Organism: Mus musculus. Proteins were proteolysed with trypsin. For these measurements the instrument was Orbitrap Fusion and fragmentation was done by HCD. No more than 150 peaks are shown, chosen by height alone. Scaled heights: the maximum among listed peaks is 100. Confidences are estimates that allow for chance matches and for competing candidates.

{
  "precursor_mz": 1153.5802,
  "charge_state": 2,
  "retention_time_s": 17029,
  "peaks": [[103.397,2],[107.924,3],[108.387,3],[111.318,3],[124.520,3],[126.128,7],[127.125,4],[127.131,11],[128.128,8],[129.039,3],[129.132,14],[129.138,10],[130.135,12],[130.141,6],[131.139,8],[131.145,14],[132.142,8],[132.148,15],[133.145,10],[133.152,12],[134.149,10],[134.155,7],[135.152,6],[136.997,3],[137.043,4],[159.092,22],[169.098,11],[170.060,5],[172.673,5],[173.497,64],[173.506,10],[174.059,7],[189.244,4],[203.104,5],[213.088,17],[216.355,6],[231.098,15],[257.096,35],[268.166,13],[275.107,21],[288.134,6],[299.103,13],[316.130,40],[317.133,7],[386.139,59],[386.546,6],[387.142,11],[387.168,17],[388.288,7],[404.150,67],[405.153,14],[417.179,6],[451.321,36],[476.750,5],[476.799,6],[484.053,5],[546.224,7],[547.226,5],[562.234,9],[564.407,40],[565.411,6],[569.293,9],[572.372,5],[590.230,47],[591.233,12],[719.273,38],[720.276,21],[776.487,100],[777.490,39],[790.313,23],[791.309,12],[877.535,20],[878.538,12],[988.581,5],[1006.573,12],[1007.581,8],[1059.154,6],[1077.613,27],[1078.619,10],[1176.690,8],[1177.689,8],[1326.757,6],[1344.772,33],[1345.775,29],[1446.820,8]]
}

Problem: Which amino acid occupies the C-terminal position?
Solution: Lysine, written K.

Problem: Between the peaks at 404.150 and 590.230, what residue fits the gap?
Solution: The separation is 186.080, consistent with tryptophan (W) at residue mass 186.079.

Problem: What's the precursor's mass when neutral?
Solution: Evaluating 2 × (m/z − 1.00728) gives 2305.146 Da.

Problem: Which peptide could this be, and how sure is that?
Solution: [Acetyl]-MTEWEAATPAVAETPDIK[TMTpro] (very strong)

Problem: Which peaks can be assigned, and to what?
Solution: {"126.128": "reporter ion", "127.125": "reporter ion", "127.131": "reporter ion", "128.128": "reporter ion", "129.132": "reporter ion", "129.138": "reporter ion", "130.135": "reporter ion", "130.141": "reporter ion", "131.139": "reporter ion", "131.145": "reporter ion", "132.142": "reporter ion", "132.148": "reporter ion", "133.145": "reporter ion", "133.152": "reporter ion", "134.149": "reporter ion", "134.155": "reporter ion", "135.152": "reporter ion", "159.092": "imm W", "169.098": "internal-PA", "174.059": "b1", "203.104": "internal-TE-CO", "213.088": "internal-PD", "231.098": "internal-TE", "257.096": "b2-H2O", "268.166": "internal-PAV", "275.107": "b2", "288.134": "internal-EW-CO", "316.130": "internal-EW", "317.133": "internal-EW iso1", "386.139": "b3-H2O", "387.142": "b3-H2O iso1", "387.168": "internal-WEA", "404.150": "b3", "405.153": "b3 iso1", "417.179": "internal-TEW", "451.321": "y1", "546.224": "internal-TEWE", "547.226": "internal-TEWE iso1", "562.234": "a4", "564.407": "y2", "565.411": "y2 iso1", "569.293": "internal-PAVAET", "590.230": "b4", "591.233": "b4 iso1", "719.273": "b5", "720.276": "b5 iso1", "776.487": "y4", "777.490": "y4 iso1", "790.313": "b6", "877.535": "y5", "878.538": "y5 iso1", "1006.573": "y6", "1007.581": "y6 iso1", "1077.613": "y7", "1078.619": "y7 iso1", "1176.690": "y8", "1177.689": "y8 iso1", "1326.757": "y10-H2O", "1344.772": "y10", "1345.775": "y10 iso1"}

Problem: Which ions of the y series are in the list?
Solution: y1, y2, y4, y5, y6, y7, y8 and y10.